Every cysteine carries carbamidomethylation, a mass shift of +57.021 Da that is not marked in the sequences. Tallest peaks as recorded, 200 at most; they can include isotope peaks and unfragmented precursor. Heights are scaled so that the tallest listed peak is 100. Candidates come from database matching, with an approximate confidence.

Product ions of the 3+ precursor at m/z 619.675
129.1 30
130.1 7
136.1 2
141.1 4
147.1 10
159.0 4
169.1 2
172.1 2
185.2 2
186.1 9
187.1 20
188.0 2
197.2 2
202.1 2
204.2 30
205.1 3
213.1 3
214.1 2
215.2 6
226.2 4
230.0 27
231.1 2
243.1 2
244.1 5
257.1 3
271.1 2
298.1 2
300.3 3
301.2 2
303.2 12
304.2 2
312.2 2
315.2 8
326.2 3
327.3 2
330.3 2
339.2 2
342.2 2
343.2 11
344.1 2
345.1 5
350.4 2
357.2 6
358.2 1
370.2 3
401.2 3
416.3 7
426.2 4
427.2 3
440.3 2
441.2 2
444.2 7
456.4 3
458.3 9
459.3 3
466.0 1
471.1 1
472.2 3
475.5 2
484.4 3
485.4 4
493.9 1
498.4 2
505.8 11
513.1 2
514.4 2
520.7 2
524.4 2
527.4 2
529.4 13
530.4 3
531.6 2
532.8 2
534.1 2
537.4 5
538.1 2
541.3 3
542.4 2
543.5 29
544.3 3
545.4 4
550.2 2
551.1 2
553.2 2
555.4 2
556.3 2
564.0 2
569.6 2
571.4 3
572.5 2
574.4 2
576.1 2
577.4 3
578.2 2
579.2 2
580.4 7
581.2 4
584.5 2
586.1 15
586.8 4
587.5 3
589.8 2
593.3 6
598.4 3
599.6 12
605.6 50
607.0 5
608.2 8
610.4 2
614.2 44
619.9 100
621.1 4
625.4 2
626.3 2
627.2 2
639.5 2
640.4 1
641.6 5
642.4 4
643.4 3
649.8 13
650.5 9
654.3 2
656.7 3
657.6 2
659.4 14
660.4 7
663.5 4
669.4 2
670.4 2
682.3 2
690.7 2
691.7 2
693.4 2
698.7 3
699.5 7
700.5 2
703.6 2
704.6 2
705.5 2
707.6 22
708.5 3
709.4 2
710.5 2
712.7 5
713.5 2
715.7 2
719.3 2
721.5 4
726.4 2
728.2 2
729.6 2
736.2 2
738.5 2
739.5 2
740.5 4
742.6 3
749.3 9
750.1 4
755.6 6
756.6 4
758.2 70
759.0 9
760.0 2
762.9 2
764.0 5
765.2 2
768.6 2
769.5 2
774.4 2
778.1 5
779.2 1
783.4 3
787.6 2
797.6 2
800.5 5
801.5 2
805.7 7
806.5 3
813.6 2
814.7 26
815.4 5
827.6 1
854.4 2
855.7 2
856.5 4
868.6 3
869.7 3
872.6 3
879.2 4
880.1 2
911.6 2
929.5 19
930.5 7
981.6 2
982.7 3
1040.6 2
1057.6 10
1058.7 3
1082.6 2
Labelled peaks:
147.1 y1 +K
204.2 y2 +G
303.2 y3 +V
416.3 y4 +L
659.4 y6 +NE
929.5 y9 +GNV
1057.6 y10 +K
529.4 y10^2
586.1 y11^2 +I
649.8 y12^2 +K
707.6 y13^2 +D
758.2 y14^2 +T
505.8 y14^3
814.7 y15^2 +L
543.5 y15^3
230.0 b2 +(carb)-GE
343.2 b3 +L
444.2 b4 +T
800.5 b7 +DKI
129.1 y1-H2O
186.1 y2-H2O
187.1 y2-NH3
805.7 y15-H2O^2
315.2 a3
660.4 y6 isotope
801.5 b7 isotope
930.5 y9 isotope
1058.7 y10 isotope
Leading candidate: (carb)-GELTDKIKGNVNELVGK, 80%; something unlisted, 20%
Measured neutral mass: 1856.003 Da

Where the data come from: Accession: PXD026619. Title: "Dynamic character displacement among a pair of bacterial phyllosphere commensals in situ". Organisms in this study: Rhizobium sp. Leaf68 and Sphingomonas sp. Leaf257. Protease for the digest: trypsin. Instrument and fragmentation method: Orbitrap Fusion, HCD. Fragment tolerance: 0.5 m/z.